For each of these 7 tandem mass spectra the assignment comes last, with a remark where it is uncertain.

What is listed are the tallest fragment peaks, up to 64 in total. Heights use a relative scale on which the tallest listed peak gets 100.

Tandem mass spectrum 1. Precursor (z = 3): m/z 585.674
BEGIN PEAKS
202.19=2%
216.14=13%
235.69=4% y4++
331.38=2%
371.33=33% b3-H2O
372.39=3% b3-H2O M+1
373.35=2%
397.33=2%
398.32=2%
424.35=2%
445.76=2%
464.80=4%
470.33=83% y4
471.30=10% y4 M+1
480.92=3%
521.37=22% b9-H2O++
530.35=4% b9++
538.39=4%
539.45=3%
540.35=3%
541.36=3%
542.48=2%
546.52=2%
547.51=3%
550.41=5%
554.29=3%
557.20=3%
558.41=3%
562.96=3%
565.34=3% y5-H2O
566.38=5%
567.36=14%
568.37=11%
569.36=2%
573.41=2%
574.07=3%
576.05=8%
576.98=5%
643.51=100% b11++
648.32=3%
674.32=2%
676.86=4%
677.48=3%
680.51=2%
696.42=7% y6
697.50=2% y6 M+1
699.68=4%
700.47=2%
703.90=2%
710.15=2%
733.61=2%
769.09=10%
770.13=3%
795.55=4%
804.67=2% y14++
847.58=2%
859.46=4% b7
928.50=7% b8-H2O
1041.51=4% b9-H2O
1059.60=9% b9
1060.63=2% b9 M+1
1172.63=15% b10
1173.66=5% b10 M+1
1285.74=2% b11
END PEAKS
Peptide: FQLEDLISLLLPPTR (0.90)
Formula: C82H135N19O23
Explained intensity: 65%
Neutral mass: 1754.000 Da
Residues whose order the peaks leave open: Q2-I7, S8-L9, P12-R15

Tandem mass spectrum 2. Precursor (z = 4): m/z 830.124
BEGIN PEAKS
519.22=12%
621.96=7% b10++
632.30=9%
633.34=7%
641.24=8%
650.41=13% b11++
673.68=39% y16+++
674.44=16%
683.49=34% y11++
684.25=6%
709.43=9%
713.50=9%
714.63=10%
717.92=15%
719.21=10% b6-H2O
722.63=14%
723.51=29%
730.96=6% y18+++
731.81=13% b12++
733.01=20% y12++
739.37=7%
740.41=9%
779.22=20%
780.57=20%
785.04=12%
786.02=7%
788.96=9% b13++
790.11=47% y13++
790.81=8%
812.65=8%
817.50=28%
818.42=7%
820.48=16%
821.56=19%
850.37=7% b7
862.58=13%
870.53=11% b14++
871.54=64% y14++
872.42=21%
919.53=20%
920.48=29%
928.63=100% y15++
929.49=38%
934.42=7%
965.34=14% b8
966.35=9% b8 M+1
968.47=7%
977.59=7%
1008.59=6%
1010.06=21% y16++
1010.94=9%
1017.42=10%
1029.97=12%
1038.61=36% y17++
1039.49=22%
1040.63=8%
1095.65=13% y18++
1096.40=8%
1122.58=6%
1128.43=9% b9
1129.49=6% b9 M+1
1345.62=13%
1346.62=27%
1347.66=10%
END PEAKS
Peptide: YSQKDDLDYNGYNYNVPLQMYDNNSKR (0.90)
Formula: C144H209N39O50S
Explained intensity: 46%
Neutral mass: 3316.467 Da
Residues whose order the peaks leave open: Y1-L7, P17-R27

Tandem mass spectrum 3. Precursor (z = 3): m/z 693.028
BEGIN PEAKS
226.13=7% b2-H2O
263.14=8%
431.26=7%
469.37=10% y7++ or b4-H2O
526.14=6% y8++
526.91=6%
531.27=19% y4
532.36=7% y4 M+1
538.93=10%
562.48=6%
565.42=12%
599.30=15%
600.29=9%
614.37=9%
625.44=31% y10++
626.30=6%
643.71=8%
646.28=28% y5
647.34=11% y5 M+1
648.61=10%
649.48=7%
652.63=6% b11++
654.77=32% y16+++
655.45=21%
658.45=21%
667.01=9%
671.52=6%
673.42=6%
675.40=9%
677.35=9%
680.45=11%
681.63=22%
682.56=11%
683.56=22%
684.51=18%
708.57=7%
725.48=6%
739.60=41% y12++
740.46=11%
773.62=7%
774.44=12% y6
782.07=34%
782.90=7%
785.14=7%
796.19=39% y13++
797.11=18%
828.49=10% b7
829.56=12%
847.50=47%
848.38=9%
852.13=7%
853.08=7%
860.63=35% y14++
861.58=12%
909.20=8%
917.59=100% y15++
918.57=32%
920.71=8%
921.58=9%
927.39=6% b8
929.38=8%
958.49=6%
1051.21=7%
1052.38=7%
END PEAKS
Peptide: DKNEILDVVNYKDGWLR (0.99)
Formula: C93H145N25O29
Explained intensity: 42%
Neutral mass: 2076.062 Da
Residues whose order the peaks leave open: L6-D7, N10-Y11, G14-R17

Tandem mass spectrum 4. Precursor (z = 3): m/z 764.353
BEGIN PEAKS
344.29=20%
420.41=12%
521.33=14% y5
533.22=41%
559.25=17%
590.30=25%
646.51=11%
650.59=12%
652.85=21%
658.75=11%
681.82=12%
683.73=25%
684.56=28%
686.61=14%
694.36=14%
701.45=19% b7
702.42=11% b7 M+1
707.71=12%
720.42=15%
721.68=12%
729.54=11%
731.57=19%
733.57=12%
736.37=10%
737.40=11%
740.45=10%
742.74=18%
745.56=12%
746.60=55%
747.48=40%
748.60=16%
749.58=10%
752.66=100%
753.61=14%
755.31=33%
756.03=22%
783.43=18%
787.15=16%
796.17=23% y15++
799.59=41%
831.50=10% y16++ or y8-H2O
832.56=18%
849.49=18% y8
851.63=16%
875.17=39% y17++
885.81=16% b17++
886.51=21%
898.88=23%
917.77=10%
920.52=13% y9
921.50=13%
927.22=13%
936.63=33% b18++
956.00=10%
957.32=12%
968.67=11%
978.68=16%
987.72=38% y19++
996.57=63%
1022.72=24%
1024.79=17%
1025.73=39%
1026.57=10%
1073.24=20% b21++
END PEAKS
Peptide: DDSPQSAGYGFFVASQLTGDTK (0.90)
Formula: C100H147N25O37
Explained intensity: 19%
Neutral mass: 2290.037 Da
Residues whose order the peaks leave open: D1-S3, P4-Q5, S6-A7, G8-V13, S15-L17, G19-T21

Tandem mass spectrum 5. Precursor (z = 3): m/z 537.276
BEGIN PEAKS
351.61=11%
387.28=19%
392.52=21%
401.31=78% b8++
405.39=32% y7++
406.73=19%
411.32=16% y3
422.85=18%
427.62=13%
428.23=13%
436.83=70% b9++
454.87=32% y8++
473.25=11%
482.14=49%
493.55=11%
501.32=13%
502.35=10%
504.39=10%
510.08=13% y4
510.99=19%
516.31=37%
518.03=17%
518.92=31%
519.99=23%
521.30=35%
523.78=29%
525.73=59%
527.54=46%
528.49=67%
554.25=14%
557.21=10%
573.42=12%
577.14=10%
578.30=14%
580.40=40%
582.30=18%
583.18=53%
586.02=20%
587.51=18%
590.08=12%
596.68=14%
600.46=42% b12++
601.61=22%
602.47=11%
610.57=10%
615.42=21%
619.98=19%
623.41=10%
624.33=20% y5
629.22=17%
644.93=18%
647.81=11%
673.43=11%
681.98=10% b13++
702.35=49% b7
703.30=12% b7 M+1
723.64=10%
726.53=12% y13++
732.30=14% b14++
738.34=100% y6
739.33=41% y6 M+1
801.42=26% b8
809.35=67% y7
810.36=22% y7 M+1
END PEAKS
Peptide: TGSKDVNVANNVYTK (0.99)
Formula: C68H112N20O25
Explained intensity: 40%
Neutral mass: 1608.806 Da
Residues whose order the peaks leave open: T1-G2, S3-N7

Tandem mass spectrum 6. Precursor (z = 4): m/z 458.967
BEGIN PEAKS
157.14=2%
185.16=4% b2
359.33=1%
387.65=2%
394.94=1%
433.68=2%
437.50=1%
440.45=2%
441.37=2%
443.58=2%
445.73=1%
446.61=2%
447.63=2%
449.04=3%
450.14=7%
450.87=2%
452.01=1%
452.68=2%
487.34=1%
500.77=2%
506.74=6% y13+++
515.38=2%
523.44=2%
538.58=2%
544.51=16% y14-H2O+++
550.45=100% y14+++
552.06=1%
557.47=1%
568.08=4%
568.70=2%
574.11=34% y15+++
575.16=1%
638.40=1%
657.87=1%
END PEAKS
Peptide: LAMNKDDQSQHTETKS (0.90)
Formula: C73H121N23O30S
Explained intensity: 74%
Neutral mass: 1831.839 Da
Residues whose order the peaks leave open: N4-S16

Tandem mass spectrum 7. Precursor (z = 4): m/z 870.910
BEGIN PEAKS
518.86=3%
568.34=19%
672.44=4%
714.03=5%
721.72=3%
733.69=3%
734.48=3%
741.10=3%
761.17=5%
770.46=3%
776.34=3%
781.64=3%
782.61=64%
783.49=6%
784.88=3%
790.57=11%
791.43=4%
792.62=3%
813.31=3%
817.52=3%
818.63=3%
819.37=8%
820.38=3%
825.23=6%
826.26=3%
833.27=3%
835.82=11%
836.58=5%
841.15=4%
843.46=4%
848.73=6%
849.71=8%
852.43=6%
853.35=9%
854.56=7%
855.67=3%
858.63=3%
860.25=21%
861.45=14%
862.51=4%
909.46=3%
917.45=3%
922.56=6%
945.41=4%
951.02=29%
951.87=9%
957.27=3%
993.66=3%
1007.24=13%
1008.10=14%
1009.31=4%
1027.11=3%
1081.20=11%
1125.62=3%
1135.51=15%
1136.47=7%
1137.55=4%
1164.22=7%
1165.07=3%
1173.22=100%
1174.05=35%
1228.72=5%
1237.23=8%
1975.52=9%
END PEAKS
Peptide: unidentified
Neutral mass: 3479.611 Da

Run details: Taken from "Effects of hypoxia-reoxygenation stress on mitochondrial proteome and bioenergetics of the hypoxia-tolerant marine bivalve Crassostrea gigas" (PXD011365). The sample analysed here came from Magallana gigas. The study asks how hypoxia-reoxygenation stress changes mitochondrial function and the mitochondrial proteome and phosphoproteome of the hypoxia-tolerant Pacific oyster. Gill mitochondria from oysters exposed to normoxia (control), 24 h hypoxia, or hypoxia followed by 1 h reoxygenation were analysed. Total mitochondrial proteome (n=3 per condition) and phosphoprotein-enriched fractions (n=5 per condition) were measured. The sample was digested using trypsin. The fragment scans are low resolution (about ±0.5 m/z).